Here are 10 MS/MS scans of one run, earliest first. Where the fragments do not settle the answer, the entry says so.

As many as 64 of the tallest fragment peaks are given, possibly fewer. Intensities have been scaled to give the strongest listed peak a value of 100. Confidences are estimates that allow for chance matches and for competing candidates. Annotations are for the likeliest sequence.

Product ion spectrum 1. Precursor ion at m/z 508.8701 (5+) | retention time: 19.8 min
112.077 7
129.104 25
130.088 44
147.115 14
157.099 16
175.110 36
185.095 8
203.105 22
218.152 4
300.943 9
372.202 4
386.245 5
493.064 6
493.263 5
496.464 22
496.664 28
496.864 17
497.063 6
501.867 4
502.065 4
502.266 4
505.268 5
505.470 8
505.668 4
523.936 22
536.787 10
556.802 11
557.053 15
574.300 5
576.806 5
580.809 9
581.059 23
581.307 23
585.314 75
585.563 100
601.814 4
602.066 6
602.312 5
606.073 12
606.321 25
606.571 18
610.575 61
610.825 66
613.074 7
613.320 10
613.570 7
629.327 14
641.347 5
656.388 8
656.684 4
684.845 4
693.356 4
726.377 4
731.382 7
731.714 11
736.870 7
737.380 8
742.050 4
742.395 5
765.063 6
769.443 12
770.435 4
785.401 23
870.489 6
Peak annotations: 147.12 (y1); 218.15 (y2); 386.25 (y4); 656.39 (y6); 493.26 (y9^2); 536.79 (y10^2); 629.33 (y12^2); 693.36 (y13^2); 736.87 (y14^2); 785.40 (y15^2); 523.94 (y15^3); 203.11 (b2); 574.30 (b5); 742.40 (b7); 129.10 (y1-H2O); 130.09 (y1-NH3); 684.85 (y13-NH3^2); 185.10 (b2-H2O); 726.38 (b14-NH3^2); 175.11 (a2); 505.27 (p-H2O^5); 505.47 (p-NH3^5); 372.20 (internal NTR); 505.67 (p-NH3^5 isotope)
ID: TTNTRPATKPSQGQSNNTNRPAAK
Probability: 0.99
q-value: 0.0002; Source protein: Translation initiation factor IF-2 (infB, A0AAW9JZQ6); Order taken from the database: N3-R5, P6-A7, T8-K9, G13-Q14, N16-T18, N19-R20, P21-A22

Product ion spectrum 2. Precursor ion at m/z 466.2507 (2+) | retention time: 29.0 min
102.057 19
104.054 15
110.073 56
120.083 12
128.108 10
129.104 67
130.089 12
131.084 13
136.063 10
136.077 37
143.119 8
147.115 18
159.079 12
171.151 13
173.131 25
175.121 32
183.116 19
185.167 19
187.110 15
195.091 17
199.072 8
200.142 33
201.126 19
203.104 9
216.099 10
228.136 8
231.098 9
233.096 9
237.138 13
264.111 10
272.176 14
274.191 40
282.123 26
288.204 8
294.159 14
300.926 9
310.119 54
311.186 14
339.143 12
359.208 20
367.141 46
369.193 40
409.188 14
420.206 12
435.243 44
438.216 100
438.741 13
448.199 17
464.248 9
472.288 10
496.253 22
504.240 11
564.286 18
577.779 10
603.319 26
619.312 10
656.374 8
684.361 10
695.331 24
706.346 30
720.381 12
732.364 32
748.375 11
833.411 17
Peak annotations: 175.12 (y1); 274.19 (y2); 603.32 (y5); 201.13 (b2); 183.12 (b2-H2O); 173.13 (a2)
ID: VTQVDDVR
Probability: 0.90
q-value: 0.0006; Source protein: FAD-dependent oxidoreductase (RAK27_10280, A0AAW9K4C9); Order taken from the database: V1-T2, V4-D6

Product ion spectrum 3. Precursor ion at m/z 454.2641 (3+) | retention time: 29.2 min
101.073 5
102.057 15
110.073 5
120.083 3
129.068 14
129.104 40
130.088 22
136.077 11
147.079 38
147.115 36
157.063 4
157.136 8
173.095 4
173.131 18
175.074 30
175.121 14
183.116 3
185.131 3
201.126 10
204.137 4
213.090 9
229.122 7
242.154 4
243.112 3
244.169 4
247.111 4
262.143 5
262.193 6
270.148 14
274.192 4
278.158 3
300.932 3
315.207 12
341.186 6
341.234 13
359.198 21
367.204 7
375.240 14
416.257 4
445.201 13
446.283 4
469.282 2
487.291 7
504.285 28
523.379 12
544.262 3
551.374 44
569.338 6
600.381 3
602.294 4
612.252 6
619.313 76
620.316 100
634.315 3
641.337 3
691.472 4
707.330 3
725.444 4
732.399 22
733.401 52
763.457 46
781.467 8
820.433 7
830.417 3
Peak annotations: 147.12 (y1); 315.21 (y3); 416.26 (y4); 487.29 (y5); 600.38 (y6); 129.10 (y1-H2O); 130.09 (y1-NH3); 201.13 (y2-NH3); 469.28 (y5-H2O); 101.07 (imm. Q); 136.08 (imm. Y)
ID: VKYNQQLATPAK
Probability: 0.90
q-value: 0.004; Source protein: Copper chaperone CopZ (RAK27_05975, A0AAW9K1G3); Order taken from the database: V1-Q6, P10-A11
Likely also present: SSIDETVR, 2+, precursor 453.74. Ions: 175.07 (b2); 175.12 (y1); 274.19 (y2); 375.24 (y3); 504.29 (y4); 619.31 (y5); 732.40 (y6)

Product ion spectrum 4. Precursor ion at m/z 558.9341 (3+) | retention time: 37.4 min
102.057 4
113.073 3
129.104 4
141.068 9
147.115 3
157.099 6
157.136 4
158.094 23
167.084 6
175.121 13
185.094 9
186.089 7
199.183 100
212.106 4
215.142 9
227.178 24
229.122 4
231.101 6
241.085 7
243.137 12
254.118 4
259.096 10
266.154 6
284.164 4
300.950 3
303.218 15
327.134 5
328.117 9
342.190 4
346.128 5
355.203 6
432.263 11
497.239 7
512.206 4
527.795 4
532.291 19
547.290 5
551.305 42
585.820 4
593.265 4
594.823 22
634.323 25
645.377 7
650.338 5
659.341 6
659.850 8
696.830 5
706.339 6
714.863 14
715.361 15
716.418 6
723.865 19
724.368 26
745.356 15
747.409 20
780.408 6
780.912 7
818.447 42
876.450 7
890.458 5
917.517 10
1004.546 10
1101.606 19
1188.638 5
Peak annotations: 175.12 (y1); 303.22 (y2); 532.29 (y5); 645.38 (y6); 716.42 (y7); 876.45 (y8); 696.83 (y12^2); 745.36 (y13^2); 497.24 (y13^3); 186.09 (b2); 158.09 (a2)
ID: NAPNDTWC(cam)AIGGDKR
Probability: 0.99
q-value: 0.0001; Source protein: UPF0637 protein RAK27_16230 (RAK27_16230, A0AAW9K660); Order taken from the database: N1-A2, N4-W7, G11-D13
Likely also present: IIEESPSVAISDKER, 3+, precursor 558.30. Ions: 227.18 (b2); 432.26 (y3); 547.29 (y4); 634.32 (y5); 747.41 (y6); 818.45 (y7); 917.52 (y8); 1004.55 (y9); 1101.61 (y10); 1188.64 (y11)

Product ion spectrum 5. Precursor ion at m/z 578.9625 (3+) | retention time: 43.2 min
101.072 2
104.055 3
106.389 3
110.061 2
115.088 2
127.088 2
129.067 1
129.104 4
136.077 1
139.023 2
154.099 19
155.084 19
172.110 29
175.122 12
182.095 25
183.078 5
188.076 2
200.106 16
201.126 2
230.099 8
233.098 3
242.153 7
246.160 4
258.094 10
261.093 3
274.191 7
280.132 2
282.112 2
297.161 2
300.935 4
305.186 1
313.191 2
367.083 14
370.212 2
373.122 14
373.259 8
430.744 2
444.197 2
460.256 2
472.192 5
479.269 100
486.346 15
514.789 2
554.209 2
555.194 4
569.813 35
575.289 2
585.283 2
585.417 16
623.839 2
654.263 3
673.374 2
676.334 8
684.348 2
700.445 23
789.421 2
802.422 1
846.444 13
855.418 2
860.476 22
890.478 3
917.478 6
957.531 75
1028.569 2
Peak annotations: 305.19 (y3); 623.84 (y11^2); 673.37 (y12^2); 802.42 (y14^2); 261.09 (b2); 129.10 (y1-H2O); 233.10 (a2); 104.06 (imm. M)
ID: MEEVLDKGPFFHGTK
Probability: 0.90
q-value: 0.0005; Source protein: NAD(+)--rifampin ADP-ribosyltransferase (arr, A0AAW9K1A3); Order taken from the database: L5-H12, G13-K15
Likely also present: QAPC(cam)DVLVVR, 2+, precursor 578.82. Ions: 175.12 (y1); 200.11 (b2); 274.19 (y2); 297.16 (b3); 373.26 (y3); 486.35 (y4); 585.42 (y5); 700.45 (y6); 860.48 (y7); 957.53 (y8); 1028.57 (y9)

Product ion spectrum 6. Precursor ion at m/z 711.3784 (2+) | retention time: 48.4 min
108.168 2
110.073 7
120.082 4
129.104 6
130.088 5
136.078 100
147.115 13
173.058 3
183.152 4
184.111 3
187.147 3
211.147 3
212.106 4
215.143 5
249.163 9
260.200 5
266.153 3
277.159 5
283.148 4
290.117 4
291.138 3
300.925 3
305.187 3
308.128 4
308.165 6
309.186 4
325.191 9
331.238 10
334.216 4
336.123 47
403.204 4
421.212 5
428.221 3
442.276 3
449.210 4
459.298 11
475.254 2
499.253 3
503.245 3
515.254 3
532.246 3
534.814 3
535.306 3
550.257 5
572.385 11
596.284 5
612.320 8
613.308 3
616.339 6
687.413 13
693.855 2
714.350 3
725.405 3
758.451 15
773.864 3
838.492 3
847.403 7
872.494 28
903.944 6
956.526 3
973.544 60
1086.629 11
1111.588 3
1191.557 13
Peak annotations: 147.12 (y1); 260.20 (y2); 331.24 (y3); 459.30 (y4); 572.39 (y5); 687.41 (y6); 758.45 (y7); 872.49 (y8); 973.54 (y9); 1086.63 (y10); 173.06 (b2); 336.12 (b3); 449.21 (b4); 550.26 (b5); 129.10 (y1-H2O); 130.09 (y1-NH3); 442.28 (y4-NH3); 956.53 (y9-NH3); 534.81 (y10-H2O^2); 535.31 (y10-NH3^2); 532.25 (b5-H2O); 308.13 (a3); 421.21 (a4); 187.15 (internal LT-CO); 215.14 (internal LT); 249.16 (internal YL-CO); 277.16 (internal YL); 428.22 (internal ADIQ); 136.08 (imm. Y)
ID: GDYLTNADIQALK
Probability: 0.99
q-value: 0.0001; Source protein: ABC transporter permease (RAK27_02265, A0AAW9JVH0); Order taken from the database: G1-D2
Likely also present: YFDGTIIPENPR, 2+, precursor 711.37. Ions: 612.32 (y5); 725.41 (y6); 838.49 (y7); 1111.59 (y10)

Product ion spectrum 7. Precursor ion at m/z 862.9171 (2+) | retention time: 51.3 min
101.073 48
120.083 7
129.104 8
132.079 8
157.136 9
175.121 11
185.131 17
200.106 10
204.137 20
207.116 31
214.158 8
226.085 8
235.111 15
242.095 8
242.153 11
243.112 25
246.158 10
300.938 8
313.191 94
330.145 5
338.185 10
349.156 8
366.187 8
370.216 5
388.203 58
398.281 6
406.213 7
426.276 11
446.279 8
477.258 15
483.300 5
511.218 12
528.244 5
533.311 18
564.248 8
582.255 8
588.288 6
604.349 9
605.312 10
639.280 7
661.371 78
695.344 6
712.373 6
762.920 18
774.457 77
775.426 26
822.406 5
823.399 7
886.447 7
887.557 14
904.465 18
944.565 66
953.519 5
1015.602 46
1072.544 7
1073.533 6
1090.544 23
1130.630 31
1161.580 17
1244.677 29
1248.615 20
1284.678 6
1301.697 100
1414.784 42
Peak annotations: 175.12 (y1); 120.08 (imm. F)
ID: M(ox)FEDYLTHVIGNNR
Probability: 0.60

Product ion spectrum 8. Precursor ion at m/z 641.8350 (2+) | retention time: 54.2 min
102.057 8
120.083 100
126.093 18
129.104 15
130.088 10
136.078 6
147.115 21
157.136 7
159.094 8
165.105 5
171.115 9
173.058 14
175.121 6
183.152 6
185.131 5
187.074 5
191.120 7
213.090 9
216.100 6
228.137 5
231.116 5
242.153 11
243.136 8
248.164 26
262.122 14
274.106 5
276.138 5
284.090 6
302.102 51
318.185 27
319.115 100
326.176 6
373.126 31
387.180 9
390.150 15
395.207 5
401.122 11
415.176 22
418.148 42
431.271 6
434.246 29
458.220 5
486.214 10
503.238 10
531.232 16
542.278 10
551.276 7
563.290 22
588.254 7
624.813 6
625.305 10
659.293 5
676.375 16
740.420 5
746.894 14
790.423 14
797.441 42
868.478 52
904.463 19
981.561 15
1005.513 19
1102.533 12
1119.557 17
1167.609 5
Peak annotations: 175.12 (y1); 395.21 (y3); 542.28 (y4); 740.42 (y6); 797.44 (y7); 868.48 (y8); 981.56 (y9); 173.06 (b2); 302.10 (b3); 284.09 (b3-H2O); 274.11 (a3); 228.14 (internal AGV); 242.15 (internal IAG); 102.06 (imm. E); 120.08 (imm. F); 136.08 (imm. Y)
ID: DGEIAGVVFGYR
Probability: 0.99
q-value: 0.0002; Source protein: GNAT family N-acetyltransferase (RAK27_02850, A0AAW9JZK9); Order taken from the database: D1-G2, G10-Y11

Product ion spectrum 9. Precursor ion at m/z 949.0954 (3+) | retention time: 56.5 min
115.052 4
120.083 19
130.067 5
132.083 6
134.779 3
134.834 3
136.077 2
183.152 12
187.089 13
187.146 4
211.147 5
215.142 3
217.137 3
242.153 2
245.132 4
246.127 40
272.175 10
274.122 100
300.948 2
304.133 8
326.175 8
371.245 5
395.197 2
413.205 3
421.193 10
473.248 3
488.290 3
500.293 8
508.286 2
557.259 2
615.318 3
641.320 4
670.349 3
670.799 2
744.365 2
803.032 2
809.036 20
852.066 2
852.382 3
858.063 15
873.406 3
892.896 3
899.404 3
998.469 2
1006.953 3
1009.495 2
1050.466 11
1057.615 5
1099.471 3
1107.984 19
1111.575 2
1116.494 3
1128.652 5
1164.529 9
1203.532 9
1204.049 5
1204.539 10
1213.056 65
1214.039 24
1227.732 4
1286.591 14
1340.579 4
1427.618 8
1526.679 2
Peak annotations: 272.18 (y2); 371.25 (y3); 500.29 (y4); 615.32 (y5); 744.37 (y6); 873.41 (y7); 1116.49 (y9); 1203.53 (y10); 1340.58 (y11); 670.80 (y11^2); 1427.62 (y12); 1526.68 (y13); 892.90 (y15^2); 1006.95 (y17^2); 1050.47 (y18^2); 1107.98 (y19^2); 1164.53 (y20^2); 1213.06 (y21^2); 809.04 (y21^3); 1286.59 (y22^2); 858.06 (y22^3); 274.12 (b2); 421.19 (b3); 1099.47 (y9-NH3); 1204.05 (y21-H2O^2); 1204.54 (y21-NH3^2); 246.13 (a2); 183.15 (internal PI-CO); 211.15 (internal PI); 217.14 (internal FP-CO); 245.13 (internal FP); 326.18 (internal PID); 413.21 (internal PIDS); 473.25 (internal FPID); 641.32 (internal PIDSID); 120.08 (imm. F)
ID: SWFPIDSIDEEVSHSNEEEDEVPR
Probability: 0.99
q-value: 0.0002; Source protein: Probable DNA-directed RNA polymerase subunit delta (rpoE, A0AAW9JTI0); Order taken from the database: S1-W2, I8-D9, N16-E17, P23-R24

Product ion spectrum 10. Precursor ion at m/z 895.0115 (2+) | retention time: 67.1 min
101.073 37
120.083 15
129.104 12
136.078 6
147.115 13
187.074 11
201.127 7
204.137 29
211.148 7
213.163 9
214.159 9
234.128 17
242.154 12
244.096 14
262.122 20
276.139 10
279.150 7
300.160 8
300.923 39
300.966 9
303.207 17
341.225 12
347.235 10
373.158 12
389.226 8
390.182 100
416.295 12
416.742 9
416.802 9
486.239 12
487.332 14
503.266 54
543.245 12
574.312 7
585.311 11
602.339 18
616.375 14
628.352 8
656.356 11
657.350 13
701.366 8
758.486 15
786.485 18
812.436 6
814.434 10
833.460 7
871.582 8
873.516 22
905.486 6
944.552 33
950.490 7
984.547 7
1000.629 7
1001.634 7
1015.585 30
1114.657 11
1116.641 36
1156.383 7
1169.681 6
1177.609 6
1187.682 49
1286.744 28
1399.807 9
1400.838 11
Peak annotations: 147.12 (y1); 204.14 (y2); 303.21 (y3); 416.30 (y4); 487.33 (y5); 616.38 (y6); 786.49 (y8); 873.52 (y9); 944.55 (y10); 1015.59 (y11); 1116.64 (y12); 1187.68 (y13); 1286.74 (y14); 262.12 (b2); 390.18 (b3); 503.27 (b4); 602.34 (b5); 129.10 (y1-H2O); 1169.68 (y13-H2O); 373.16 (b3-NH3); 486.24 (b4-NH3); 585.31 (b5-NH3); 656.36 (b6-NH3); 234.13 (a2); 213.16 (internal LV); 214.16 (internal QL-CO); 242.15 (internal QL); 276.14 (internal FQ); 300.16 (internal GIE); 341.23 (internal QLV); 389.23 (internal FQL); 101.07 (imm. Q); 120.08 (imm. F)
ID: NFQLVATAASGIEALVGK
Probability: 0.99
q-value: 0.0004; Source protein: Class I SAM-dependent RNA methyltransferase (RAK27_17705, A0AAW9JYW0); Order taken from the database: N1-F2, G11-I12

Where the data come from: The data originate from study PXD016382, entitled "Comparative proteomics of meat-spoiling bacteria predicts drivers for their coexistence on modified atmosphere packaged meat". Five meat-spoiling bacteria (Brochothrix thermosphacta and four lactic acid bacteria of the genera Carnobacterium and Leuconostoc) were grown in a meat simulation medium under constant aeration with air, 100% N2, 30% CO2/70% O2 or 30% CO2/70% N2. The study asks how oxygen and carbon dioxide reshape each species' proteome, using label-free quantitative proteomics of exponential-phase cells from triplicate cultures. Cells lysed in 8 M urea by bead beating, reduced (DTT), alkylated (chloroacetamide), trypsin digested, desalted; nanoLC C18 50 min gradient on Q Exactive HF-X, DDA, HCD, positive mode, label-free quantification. Sample details: material: bacterial cells; medium: meat simulation medium; time: exponential growth phase. Enzymatic digestion was performed using trypsin. Spectra from Q Exactive HF-X, fragmentation method HCD.